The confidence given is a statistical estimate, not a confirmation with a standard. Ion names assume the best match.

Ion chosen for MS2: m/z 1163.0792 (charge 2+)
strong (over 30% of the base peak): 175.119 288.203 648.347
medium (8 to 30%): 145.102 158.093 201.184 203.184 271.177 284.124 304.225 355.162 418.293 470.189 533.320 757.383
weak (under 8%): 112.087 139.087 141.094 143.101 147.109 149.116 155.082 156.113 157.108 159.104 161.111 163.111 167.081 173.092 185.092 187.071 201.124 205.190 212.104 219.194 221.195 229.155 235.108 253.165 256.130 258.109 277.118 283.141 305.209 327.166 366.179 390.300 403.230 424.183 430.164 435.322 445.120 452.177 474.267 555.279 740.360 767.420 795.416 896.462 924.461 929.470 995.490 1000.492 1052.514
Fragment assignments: 112.09 [immonium R-17], 155.08 [internal-PG], 157.11 [y1-18], 158.09 [y1-17], 173.09 [internal-AT], 175.12 [y1], 187.07 [internal-GE], 256.13 [internal-TPG], 258.11 [internal-EAG], 271.18 [y2-17], 277.12 [internal-FE], 284.12 [internal-PGE], 288.20 [y2], 305.21 [cleaved tag], 327.17 [internal-ATPG], 355.16 [internal-PGEA], 390.30 [a1], 403.23 [y3], 418.29 [b1], 470.19 [internal-PGEAD], 474.27 [y4], 533.32 [b2], 648.35 [b3], 740.36 [y7-17], 757.38 [y7], 767.42 [a4], 795.42 [b4], 896.46 [a5], 924.46 [b5], 929.47 [y9], 995.49 [b6], 1000.49 [y10], 1052.51 [b7]
First choice: (+304.21)-LDDFEAGATTAATPGEADLR (prob. 99%)
Chemical formula: C92[13C]7H157N26[15N]O37
Monoisotopic mass: 2324.1439 Da
Explained intensity: 71%
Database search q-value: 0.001
Source protein: FAS-associated death domain protein (Fadd, Q8R2E7)
Order not fixed by the main ion series: A8-T10, A12-T13, P14-E16

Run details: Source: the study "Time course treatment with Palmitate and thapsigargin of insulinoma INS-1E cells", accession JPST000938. Species sampled: Rattus rattus. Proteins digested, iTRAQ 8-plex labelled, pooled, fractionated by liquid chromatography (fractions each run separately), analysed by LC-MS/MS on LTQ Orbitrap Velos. Enzymatic digestion was performed using trypsin. Fragmentation: HCD; instrument: LTQ Orbitrap Velos.